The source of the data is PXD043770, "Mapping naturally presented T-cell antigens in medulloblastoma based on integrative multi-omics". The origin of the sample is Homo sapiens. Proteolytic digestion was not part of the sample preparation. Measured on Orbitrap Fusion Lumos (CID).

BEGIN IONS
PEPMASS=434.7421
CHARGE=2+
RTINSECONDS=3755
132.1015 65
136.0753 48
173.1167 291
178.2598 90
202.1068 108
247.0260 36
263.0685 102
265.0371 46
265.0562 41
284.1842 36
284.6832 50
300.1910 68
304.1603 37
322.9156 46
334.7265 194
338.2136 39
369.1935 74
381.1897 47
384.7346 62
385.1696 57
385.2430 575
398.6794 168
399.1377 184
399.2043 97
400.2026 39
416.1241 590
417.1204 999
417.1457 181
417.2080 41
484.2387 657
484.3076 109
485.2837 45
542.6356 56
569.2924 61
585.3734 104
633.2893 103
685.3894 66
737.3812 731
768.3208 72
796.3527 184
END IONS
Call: DPTAVGPVL, probability 90%
Elemental formula: C39H65N9O13
Theoretical neutral mass: 867.4702 Da
Mass error: -0.6 ppm
Share of listed intensity explained: 33%
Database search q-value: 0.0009
Protein's organism: Homo sapiens
Precursor neutral mass: 867.470 Da
Residues whose order the peaks leave open: D1-A4, G6-V8
Annotation: y1 132.1015 | b4 385.1696 | y4 385.2430 | b5 484.2387 | y5 484.3076 | b8 737.3812